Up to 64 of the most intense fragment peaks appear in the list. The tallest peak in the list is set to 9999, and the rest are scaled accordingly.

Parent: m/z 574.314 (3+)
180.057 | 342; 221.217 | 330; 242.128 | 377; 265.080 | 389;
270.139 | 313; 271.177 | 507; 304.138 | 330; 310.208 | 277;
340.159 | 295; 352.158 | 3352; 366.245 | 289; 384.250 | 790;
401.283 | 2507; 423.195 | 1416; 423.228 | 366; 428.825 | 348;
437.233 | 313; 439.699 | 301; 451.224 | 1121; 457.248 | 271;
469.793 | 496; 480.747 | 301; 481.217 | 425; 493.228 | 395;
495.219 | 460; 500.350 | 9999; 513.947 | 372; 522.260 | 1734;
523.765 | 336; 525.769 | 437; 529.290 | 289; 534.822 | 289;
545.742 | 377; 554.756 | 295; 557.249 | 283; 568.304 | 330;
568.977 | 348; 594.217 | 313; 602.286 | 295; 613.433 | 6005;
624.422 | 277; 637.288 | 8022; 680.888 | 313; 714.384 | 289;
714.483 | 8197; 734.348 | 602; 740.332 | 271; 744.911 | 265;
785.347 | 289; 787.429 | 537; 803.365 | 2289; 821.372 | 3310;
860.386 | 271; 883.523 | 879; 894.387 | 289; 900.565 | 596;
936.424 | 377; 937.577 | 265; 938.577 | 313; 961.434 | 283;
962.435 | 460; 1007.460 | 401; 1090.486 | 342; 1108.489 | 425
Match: DVHVADPSWTIVLLR - 0.99
Chemical formula: C79H125N21O22; Calculated mass: 1719.9308 Da; Explained intensity: 81%; Stretches of unproven order: D1-H3, L13-R15
Peak identities: y2-NH3 = 271.177, b3 = 352.158, y3-NH3 = 384.250, y3 = 401.283, HVAD internal = 423.195, a4 = 423.228, b4 = 451.224, b9-H2O^2+ = 495.219, y4 = 500.350, b5 = 522.260, b10-H2O^2+ = 545.742, b10^2+ = 554.756, prec-H2O^3+ = 568.304, b11-H2O^2+ = 602.286, y5 = 613.433, b6 = 637.288, y6 = 714.483, b7 = 734.348, y13-H2O^2+ = 744.911, b8-H2O = 803.365, b8 = 821.372, y7-NH3 = 883.523, y7 = 900.565, b9 = 1007.460, b10-H2O = 1090.486, b10 = 1108.489

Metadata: Digestion of the proteins employed trypsin.